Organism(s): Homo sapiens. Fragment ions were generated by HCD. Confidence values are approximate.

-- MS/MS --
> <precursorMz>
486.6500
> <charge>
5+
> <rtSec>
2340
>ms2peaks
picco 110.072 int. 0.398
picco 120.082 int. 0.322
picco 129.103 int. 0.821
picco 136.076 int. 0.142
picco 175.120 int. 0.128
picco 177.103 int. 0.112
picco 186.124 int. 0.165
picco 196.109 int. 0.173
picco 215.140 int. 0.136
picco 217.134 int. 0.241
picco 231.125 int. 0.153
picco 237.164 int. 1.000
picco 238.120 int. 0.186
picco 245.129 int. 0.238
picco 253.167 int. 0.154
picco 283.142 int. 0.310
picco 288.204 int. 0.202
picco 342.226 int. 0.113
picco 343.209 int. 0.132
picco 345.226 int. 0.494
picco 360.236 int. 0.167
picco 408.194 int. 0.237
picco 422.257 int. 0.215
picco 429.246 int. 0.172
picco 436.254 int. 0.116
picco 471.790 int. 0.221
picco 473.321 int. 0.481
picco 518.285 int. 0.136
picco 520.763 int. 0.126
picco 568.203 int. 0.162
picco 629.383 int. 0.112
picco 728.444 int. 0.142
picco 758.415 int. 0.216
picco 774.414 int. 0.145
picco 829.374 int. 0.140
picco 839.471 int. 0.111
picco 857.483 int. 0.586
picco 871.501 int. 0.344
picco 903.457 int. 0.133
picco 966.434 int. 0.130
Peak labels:
- 237.164: y4++
- 129.103: y1-H2O
- 473.321: y4
- 110.072: Imm-H
- 120.082: Imm-F
- 283.142: b3-NH3
- 408.194: internal-PFY
- 360.236: y3
- 186.124: y2-H2O
- 774.414: y7
- 136.076: Imm-Y
- 903.457: y8
- 343.209: y3-NH3
- 520.763: y9++
- 342.226: y3-H2O
Interpretation: NGKPFYFHGVNKHEDADIRGK [probable]
Modified residues: none
Formula: C109H161N33O31
Precursor error: +4.1 ppm
Explained intensity: 48%
Taxon: Homo sapiens
Observed mass: 2428.214 Da
Residues the ladder does not order: N1-K12, D15-D17, R19-K21